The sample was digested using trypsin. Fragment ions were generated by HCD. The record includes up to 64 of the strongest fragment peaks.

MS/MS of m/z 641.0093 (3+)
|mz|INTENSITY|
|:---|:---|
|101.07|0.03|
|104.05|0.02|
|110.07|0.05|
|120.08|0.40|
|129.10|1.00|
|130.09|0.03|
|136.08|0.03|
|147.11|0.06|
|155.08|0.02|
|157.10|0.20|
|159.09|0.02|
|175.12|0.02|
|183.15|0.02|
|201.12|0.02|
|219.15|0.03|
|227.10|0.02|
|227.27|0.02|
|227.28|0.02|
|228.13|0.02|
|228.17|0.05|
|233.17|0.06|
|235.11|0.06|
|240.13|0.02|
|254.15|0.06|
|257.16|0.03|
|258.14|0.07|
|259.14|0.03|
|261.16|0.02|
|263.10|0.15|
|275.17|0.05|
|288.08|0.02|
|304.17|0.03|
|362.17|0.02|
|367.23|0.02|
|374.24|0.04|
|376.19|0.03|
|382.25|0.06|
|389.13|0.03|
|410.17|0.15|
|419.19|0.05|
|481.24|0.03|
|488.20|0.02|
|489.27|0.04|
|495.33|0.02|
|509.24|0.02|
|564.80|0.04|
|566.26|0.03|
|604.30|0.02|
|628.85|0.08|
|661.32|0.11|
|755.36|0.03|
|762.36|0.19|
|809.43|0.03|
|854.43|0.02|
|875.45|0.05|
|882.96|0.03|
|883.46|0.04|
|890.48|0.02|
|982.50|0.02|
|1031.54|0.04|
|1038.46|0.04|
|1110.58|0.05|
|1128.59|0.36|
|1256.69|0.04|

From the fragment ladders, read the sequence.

Neutral precursor mass: 1920.006 Da, from m/z 641.0093 at charge 3+.

In the y series, reading runs from the C-terminus and begins at water plus a proton (19.018):
y1 147.11: +128.09 = K
y2 275.17: +128.06 = Q
y3 374.24: +99.07 = V
y4 489.27: +115.03 = D
y5 604.30: +115.03 = D
y6 661.32: +57.02 = G
y7 762.36: +101.04 = T
y8 875.45: +113.09 = L/I
y? 1031.54: +156.09 = possibly R, or G + V (order not shown)
y? 1128.59: +97.05 = P
y? 1256.69: +128.10 = K
From the last y ion to the intact peptide (MH+): 664.32 = an open gap

The b ladder begins at 1.007 (a proton) and is read from the N-terminus:
b? 157.10: +156.09 = possibly R, or G + V (order not shown)
b? 304.17: +147.07 = F
b? 419.19: +115.02 = D
b? 566.26: +147.07 = F
b? 890.48: +324.22 = an open gap

Across the two ladders, b 566.26 to the complement of y 1256.69: 99.07 = V

These singly charged ions give only part of the sequence: [gap 156.09]FDFVKP[gap 156.09]LTGDDVQK. Each L may be isoleucine.

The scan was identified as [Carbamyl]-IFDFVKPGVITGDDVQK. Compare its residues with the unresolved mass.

Gap 156.09 -> [Carbamyl]-I (156.090)
Gap 156.09 -> GV (156.090)
Its calculated mass is 1919.999 Da, and the precursor gives 1920.006.

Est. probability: 0.90
Fragment annotation:
immonium Q	101.07
immonium F	120.08
a1	129.10
y1-NH3	130.09
y1	147.11
PG internal	155.08
b1	157.10
VQ internal	228.13
VK internal	228.17
FD-CO internal	235.11
PGV internal	254.15
y2-H2O	257.16
y2-NH3	258.14
FD internal	263.10
y2	275.17
GDD internal	288.08
b2	304.17
DFV internal	362.17
PGVI internal	367.23
y3	374.24
VKPG internal	382.25
TGDD internal	389.13
FDF internal	410.17
b3	419.19
y4	489.27
FDFV internal	509.24
y11(2+)	564.80
b4	566.26
y5	604.30
y12(2+)	628.85
y6	661.32
y7	762.36
y15(2+)	809.43
y8	875.45
y16(2+)	882.96
y16(2+) 13C	883.46
b7	890.48
y10	1031.54
y11-H2O	1110.58
y11	1128.59
y12	1256.69